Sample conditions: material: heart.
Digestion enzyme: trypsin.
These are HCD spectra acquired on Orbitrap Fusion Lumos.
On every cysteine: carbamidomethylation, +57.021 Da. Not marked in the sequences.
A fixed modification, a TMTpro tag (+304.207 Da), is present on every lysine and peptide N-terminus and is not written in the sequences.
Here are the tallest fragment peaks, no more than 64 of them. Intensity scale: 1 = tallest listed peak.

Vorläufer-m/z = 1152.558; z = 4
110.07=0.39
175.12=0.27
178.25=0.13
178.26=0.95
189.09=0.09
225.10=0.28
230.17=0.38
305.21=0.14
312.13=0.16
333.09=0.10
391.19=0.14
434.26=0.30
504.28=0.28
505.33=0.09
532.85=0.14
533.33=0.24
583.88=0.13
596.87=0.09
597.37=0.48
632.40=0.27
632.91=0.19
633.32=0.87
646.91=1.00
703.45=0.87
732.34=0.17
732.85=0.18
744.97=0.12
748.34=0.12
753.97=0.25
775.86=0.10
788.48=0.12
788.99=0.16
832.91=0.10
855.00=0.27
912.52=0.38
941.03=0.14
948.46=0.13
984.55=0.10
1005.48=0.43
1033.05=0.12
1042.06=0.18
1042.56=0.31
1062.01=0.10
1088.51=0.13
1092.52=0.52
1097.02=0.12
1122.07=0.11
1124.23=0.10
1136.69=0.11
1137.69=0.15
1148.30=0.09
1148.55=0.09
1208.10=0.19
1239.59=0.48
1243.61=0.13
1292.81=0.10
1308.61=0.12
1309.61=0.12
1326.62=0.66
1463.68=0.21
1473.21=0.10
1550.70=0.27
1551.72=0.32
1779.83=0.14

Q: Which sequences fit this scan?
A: EVVKEVITSDDGSDCGDATELDISHSFSGSLDELSER (confidence 99%)

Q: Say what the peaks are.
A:
mz,ion
646.91,b6²⁺
633.32,y5
703.45,b7²⁺
1326.62,y12
1092.52,y10
1239.59,y11
597.37,b5²⁺
1005.48,y9
110.07,imm H
912.52,b11²⁺
1042.56,b14²⁺ 13C
434.26,b1
225.10,SH internal
504.28,y4
632.40,b3
855.00,b10²⁺
175.12,y1
1550.70,y14
753.97,b8²⁺
533.33,b2
1463.68,y13
1208.10,b17²⁺
1042.06,b14²⁺
732.85,y13²⁺ 13C
732.34,y13²⁺
788.99,b9-H2O²⁺ 13C
312.13,SHS internal
941.03,b12²⁺
532.85,b4²⁺
391.19,y3
305.21,cleaved tag
1243.61,b18²⁺
948.46,y8
1088.51,y20-NH3²⁺
1309.61,y12-H2O 13C
744.97,b8-H2O²⁺
748.34,y6
1097.02,y20²⁺
1033.05,b14-H2O²⁺
788.48,b9-H2O²⁺
1308.61,y12-H2O
1122.07,b15²⁺
775.86,y14²⁺
333.09,DCG internal
1292.81,b6
984.55,b13²⁺
1148.55,prec-NH3⁴⁺ 13C
505.33,a2
1148.30,prec-NH3⁴⁺
189.09,TS internal

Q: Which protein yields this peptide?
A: Fibrinogen alpha chain (Fga, E9PV24), residues 424 to 460 (not unique: other genes encoding it, 1).